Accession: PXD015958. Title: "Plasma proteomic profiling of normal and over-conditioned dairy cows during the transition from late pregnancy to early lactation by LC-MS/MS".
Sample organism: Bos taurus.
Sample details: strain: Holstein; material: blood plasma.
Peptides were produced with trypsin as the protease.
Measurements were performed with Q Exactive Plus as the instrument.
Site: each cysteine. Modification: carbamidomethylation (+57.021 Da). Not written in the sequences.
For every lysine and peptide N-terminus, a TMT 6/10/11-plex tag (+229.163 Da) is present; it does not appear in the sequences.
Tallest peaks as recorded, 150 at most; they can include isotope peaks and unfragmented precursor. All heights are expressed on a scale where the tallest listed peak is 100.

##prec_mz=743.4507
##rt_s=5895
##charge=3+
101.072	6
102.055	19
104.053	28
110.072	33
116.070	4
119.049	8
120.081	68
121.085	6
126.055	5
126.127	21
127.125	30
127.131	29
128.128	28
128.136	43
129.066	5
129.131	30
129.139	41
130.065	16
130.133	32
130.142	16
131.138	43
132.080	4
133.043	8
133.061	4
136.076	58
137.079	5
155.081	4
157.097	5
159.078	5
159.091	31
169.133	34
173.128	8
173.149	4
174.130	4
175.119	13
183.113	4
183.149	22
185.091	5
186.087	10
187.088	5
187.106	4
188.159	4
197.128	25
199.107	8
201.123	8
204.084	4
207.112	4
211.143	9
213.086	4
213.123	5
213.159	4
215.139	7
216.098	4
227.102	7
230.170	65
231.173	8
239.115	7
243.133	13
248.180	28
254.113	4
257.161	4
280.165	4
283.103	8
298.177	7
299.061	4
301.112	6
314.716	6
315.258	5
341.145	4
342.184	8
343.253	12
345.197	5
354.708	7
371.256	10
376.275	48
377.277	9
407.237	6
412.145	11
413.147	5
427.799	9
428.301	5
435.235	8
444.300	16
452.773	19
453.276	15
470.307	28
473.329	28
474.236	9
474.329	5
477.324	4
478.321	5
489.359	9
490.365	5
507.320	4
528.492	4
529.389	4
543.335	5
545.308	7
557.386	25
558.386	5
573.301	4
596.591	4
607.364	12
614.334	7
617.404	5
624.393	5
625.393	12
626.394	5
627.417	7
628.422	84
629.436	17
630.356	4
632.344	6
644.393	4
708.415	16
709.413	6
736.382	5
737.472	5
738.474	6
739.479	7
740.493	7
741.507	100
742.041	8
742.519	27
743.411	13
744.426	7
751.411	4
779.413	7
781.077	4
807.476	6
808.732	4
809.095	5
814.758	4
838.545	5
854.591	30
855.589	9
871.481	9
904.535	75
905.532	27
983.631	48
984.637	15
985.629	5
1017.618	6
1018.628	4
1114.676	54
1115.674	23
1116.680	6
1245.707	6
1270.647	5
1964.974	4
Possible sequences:
  ITIALLEMPLPVTHPVVR [99%]
Calculated mass: 2227.3329 Da | Share of listed intensity explained: 63% | Bond coverage: 15 of 17 | Protein: Alpha-2-macroglobulin (A2M, Q7SIH1) | Measured neutral mass: 2227.330 Da
Annotation: 102.055 is immonium E; 104.053 is immonium M; 110.072 is immonium H; 126.127 is reporter ion; 127.125 is reporter ion; 127.131 is reporter ion; 128.128 is reporter ion; 128.136 is reporter ion; 129.131 is reporter ion; 129.139 is reporter ion; 130.133 is reporter ion; 130.142 is reporter ion; 131.138 is reporter ion; 169.133 is int. PV-CO; 173.128 is int. VT-CO; 175.119 is y1; 183.113 is int. VT-H2O; 183.149 is int. PL-CO; 197.128 is int. PV; 201.123 is int. VT; 211.143 is int. PL; 215.139 is int. TI; 230.170 is tag ion; 231.173 is tag ion isotope; 239.115 is int. TH; 243.133 is int. LE; 257.161 is y2-NH3; 280.165 is int. PVT-H2O; 298.177 is int. PVT; 315.258 is a1; 342.184 is int. MPL; 343.253 is b1; 354.708 is y6++; 435.235 is int. PVTH; 444.300 is b2; 452.773 is y8++; 453.276 is y8++ isotope; 470.307 is y4; 529.389 is a3; 557.386 is b3; 558.386 is b3 isotope; 607.364 is y5; 628.422 is b4; 708.415 is y6; 709.413 is y6 isotope; 741.507 is b5; 807.476 is y7; 854.591 is b6; 855.589 is b6 isotope; 904.535 is y8; 905.532 is y8 isotope; 983.631 is b7; 984.637 is b7 isotope; 1017.618 is y9; 1018.628 is y9 isotope; 1114.676 is b8; 1115.674 is b8 isotope; 1116.680 is b8 2nd isotope; 1245.707 is y11